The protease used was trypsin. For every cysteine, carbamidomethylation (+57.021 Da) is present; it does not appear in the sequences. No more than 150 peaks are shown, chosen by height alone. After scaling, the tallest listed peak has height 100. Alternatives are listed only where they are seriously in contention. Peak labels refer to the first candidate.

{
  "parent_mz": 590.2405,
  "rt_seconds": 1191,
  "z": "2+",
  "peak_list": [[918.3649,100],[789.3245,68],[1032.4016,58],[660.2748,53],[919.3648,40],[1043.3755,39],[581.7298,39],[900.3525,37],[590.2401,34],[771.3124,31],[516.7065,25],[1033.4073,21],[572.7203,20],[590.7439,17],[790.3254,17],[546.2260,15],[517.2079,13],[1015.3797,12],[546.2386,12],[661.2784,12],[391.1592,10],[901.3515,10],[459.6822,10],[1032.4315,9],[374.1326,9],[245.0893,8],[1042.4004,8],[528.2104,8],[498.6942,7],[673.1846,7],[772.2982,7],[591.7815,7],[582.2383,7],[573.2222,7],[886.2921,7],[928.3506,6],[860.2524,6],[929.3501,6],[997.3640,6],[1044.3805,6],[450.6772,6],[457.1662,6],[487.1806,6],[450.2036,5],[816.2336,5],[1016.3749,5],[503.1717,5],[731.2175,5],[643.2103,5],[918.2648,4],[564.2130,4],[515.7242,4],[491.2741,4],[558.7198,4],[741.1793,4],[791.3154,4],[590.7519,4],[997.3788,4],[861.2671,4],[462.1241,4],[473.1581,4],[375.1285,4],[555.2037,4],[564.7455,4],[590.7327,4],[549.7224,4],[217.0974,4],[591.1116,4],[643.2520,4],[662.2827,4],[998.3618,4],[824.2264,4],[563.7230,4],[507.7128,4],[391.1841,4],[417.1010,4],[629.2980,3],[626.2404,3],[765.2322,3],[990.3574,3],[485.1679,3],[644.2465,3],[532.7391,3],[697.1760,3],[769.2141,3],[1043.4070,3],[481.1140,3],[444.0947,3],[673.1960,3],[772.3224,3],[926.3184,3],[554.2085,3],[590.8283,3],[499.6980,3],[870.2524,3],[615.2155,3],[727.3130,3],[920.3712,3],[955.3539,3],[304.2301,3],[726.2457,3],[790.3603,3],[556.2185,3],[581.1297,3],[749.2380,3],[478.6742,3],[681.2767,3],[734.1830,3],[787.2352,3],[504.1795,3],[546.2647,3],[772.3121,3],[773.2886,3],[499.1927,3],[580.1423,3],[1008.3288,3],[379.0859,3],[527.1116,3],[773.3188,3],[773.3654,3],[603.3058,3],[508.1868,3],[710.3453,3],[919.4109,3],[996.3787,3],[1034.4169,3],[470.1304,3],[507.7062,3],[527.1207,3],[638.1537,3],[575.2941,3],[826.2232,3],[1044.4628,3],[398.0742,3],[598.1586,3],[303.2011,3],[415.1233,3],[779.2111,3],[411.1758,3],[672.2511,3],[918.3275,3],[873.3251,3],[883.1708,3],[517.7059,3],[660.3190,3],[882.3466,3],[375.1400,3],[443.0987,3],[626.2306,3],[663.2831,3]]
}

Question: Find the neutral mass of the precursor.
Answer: It is 1178.466 Da, since (m/z − 1.00728) × 2 gives that value.

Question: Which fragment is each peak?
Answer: y3 = 303.2011, y4 = 546.2386, y5 = 660.2748, y6 = 789.3245, y7 = 918.3649, y7++ = 459.6822, y8 = 1032.4016, y8++ = 516.7065, b3 = 391.1592, y5-NH3 = 643.2520, y6-H2O = 771.3124, y6-NH3 = 772.2982, y7-H2O = 900.3525, y7-H2O++ = 450.6772, y8-NH3 = 1015.3797, y8-H2O++ = 507.7062, y8-NH3++ = 508.1868, b2-NH3 = 245.0893, b3-NH3 = 374.1326, b4-NH3 = 503.1717, b6-NH3 = 860.2524, precursor-NH3++ = 581.7298, precursor++ = 590.2401, int. NEEN = 487.1806, b4-NH3 iso1 = 504.1795, y8++ iso1 = 517.2079, y8++ iso2 = 517.7059, precursor++ iso1 = 590.7439, y5 iso1 = 661.2784, y5 iso2 = 662.2827, y5 iso3 = 663.2831, y6-H2O iso1 = 772.3121, y6-H2O iso1 = 772.3224, y6-H2O iso2 = 773.3188, y6 iso1 = 790.3254, y7-H2O iso1 = 901.3515, y7 iso1 = 919.3648, y7 iso2 = 920.3712, y8-NH3 iso1 = 1016.3749, y8 iso1 = 1033.4073, y8 iso2 = 1034.4169

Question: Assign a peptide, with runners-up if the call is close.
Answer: FNEENY[Phospho]GVK (secure, 99%)

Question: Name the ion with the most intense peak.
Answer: m/z 918.3649, ion y7, the last 7 residues (EENYGVK), charge 1+.

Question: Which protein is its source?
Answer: Ataxin-2-like protein (ATXN2L, Q8WWM7), residues 259 to 267.

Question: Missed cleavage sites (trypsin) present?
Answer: Missed sites: 0.

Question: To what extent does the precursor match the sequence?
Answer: The error is +1.6 ppm, given a calculated m/z of 590.2395.